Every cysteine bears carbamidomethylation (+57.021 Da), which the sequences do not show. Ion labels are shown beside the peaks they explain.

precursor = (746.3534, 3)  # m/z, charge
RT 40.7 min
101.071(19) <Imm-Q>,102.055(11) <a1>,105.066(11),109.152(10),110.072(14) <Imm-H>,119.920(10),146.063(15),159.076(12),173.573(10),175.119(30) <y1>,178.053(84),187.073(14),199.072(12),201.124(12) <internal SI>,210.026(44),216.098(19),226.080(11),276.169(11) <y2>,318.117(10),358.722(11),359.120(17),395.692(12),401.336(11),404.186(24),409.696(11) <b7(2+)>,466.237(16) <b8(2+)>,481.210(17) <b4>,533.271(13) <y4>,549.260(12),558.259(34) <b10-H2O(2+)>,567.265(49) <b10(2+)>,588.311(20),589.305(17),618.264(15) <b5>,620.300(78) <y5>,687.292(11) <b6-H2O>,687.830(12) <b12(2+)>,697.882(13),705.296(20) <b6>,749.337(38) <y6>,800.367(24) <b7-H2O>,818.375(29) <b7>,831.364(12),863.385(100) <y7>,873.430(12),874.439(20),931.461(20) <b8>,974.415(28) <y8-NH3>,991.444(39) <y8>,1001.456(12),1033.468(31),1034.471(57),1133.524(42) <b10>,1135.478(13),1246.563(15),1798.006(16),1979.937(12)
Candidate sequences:
- EDVHHSIISDLQNESEQTR, 99%
Formula: C91H145N29O37 | Calculated mass: 2236.0356 Da | Precursor error: +1.2 ppm | Intensity explained: 54% | Measured neutral mass: 2236.038 Da | Order taken from the database: E1-H4, S9-D10, E16-Q17
Looks chimeric with: DADGVCEGVAIGGDR [z=2] - b2 = 187.073; b4 = 359.120; y4 = 404.186; y6 = 588.311; y10 = 1033.468

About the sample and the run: For digestion, trypsin was used. Fragmentation: HCD; instrument: Q Exactive.